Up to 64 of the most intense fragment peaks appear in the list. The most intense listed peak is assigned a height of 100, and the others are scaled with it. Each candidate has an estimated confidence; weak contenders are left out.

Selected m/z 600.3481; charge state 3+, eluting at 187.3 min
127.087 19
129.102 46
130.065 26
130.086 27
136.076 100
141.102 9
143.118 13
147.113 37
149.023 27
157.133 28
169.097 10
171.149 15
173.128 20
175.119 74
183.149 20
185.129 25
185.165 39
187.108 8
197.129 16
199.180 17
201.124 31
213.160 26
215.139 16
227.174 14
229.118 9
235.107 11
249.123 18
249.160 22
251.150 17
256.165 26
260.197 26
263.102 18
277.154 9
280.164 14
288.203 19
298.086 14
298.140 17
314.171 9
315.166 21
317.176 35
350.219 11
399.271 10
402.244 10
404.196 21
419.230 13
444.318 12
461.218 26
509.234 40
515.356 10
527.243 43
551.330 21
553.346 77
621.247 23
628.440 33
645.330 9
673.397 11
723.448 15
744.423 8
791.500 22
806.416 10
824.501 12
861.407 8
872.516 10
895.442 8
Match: PAEQTPLSALYLAALIK
Conf.: 0.99
Chemical formula: C84H139N19O24
Precursor error: -0.9 ppm
Precursor neutral mass: 1798.022 Da
Peak labels: 147.113 -> y1 +K; 260.197 -> y2 +I; 444.318 -> y4 +AL; 515.356 -> y5 +A; 628.440 -> y6 +L; 791.500 -> y7 +Y; 169.097 -> b2 +PA; 298.140 -> b3 +E; 527.243 -> b5 +QT; 895.442 -> b9; 129.102 -> y1-H2O; 130.086 -> y1-NH3; 509.234 -> b5-H2O; 141.102 -> a2; 256.165 -> int LAA; 419.230 -> int YLAA; 136.076 -> immonium Y

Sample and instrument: Sample origin: Schistosoma mansoni. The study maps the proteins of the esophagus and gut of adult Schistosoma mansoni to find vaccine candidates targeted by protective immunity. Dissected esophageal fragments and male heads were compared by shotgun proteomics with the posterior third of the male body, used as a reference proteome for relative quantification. The digestion used trypsin.